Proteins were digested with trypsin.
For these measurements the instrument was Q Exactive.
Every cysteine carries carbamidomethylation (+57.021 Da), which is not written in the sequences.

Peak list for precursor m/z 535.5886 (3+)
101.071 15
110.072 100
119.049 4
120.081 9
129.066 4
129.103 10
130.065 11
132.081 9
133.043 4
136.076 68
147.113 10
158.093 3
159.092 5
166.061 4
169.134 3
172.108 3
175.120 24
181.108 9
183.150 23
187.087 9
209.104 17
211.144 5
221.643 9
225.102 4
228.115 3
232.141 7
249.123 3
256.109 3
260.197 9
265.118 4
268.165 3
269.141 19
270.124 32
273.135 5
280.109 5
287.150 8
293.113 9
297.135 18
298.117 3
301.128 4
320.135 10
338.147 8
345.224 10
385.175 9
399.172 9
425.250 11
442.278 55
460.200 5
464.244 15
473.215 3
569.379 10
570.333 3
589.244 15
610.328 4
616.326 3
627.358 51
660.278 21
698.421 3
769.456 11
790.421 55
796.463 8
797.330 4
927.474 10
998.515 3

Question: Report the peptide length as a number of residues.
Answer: The peptide has 13 residues.

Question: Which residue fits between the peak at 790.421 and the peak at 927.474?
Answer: gap=137.053; residue=histidine (H); residue mass=137.059

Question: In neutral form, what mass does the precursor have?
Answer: Computed: 1603.744 Da. Method: (m/z − 1.00728) × 3.

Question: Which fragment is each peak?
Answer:
mz,ion
175.120,y1
232.141,y2
345.224,y3
442.278,y4
221.643,y4++
570.333,y5
627.358,y6
790.421,y7
927.474,y8
464.244,y8++
998.515,y9
158.093,y1-NH3
425.250,y4-NH3
610.328,y6-NH3
297.135,b2-H2O
298.117,b2-NH3
460.200,b3-H2O
589.244,b4-H2O
660.278,b5-H2O
797.330,b6-H2O
399.172,b6-H2O++
101.071,a1
287.150,a2
181.108,internal AH-CO
183.150,internal PL-CO
209.104,internal AH
211.144,internal PL
265.118,internal YE-CO
268.165,internal PLG
273.135,internal HY-CO
293.113,internal YE
301.128,internal HY
320.135,internal EAH-H2O
338.147,internal EAH
110.072,imm(H)
136.076,imm(Y)
159.092,imm(W)

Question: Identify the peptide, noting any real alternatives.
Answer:
  QWYEAHYGQPLGR 99%

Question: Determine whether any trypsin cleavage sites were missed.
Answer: No missed cleavages.